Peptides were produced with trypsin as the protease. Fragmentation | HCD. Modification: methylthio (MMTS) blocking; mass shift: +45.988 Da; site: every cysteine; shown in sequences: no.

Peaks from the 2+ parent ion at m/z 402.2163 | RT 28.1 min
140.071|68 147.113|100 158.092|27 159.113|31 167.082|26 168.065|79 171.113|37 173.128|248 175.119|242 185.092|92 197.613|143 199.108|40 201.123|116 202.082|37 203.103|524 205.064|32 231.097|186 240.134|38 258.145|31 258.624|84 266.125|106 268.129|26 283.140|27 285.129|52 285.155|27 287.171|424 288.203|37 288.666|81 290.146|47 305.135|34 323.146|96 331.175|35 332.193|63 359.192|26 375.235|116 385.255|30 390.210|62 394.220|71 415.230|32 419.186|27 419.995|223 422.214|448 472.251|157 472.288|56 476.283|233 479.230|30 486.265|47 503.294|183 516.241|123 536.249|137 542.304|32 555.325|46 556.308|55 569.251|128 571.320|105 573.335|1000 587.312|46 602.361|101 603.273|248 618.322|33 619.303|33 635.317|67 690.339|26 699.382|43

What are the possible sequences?
TEPTSIR
ID confidence: very likely

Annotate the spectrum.
y1-NH3 at 158.092; int PT-CO at 171.113; int SI-CO at 173.128; y1 at 175.119; int PT at 199.108; int SI at 201.123; a2 at 203.103; b2 at 231.097; y5²⁺ at 287.171; y2 at 288.203; y3 at 375.235; y4 at 476.283; y5-H2O at 555.325; y5-NH3 at 556.308; y5 at 573.335